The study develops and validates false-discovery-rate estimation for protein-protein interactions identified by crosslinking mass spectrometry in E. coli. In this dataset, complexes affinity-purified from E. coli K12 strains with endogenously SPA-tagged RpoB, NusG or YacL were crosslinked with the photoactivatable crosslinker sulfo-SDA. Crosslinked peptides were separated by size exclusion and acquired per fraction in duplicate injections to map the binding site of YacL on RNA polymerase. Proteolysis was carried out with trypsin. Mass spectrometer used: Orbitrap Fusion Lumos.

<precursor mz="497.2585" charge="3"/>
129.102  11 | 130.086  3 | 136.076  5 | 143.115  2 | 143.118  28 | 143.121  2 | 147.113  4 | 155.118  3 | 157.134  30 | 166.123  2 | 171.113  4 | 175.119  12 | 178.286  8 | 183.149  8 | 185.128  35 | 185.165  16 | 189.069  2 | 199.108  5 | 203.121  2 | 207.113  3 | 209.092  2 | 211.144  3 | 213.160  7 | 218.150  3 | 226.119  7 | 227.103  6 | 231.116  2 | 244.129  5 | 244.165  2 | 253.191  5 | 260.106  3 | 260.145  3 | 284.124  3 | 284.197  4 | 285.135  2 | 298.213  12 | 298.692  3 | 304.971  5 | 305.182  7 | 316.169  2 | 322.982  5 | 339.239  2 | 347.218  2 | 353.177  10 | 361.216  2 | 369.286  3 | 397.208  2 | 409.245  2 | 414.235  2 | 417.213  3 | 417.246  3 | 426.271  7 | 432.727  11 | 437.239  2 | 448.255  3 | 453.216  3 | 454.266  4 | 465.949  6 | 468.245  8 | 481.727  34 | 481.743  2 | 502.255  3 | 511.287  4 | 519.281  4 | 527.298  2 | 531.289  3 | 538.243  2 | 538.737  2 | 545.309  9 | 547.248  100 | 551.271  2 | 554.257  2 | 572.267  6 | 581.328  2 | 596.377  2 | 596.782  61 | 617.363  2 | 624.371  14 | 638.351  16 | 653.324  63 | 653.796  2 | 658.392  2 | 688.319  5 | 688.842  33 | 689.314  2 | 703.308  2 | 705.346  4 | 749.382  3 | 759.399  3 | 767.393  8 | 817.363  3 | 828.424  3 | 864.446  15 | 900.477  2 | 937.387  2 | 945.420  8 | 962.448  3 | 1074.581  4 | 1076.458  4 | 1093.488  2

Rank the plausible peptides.
LALVMGAEGEGMRR
Estimated probability: 99%

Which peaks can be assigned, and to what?
y10²⁺ at 547.25; y12²⁺ at 653.32; y11²⁺ at 596.78; b2 at 185.13; y9²⁺ at 481.73; y13²⁺ at 688.84; a2 at 157.13; internal LV-CO at 185.17; b3 at 298.21; y1 at 175.12; y6²⁺ at 353.18; y9-NH3 at 945.42; internal LV at 213.16; y6-NH3 at 688.32; internal ALV at 284.20; y10-NH3 at 1076.46; y4 at 519.28; y6 at 705.35; y4-NH3 at 502.26; y9 at 962.45; y8²⁺ at 453.22; y7-NH3 at 817.36; internal MGA at 260.11; y4²⁺ at 260.15; internal VM-CO at 203.12; y10 at 1093.49; y10-NH3²⁺ at 538.74; internal VM at 231.12; internal MG at 189.07; y10-H2O²⁺ at 538.24

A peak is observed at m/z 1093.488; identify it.
m/z: 1093.488 | Ion: y10 | Description: the last 10 residues (MGAEGEGMRR), charge 1+

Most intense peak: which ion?
m/z 547.248, ion y10²⁺, the last 10 residues (MGAEGEGMRR), charge 2+.

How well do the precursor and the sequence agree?
The expected m/z is 497.2586, making the error -0.3 ppm.

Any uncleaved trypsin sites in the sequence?
Cleavage was missed after R13, for a total of 1.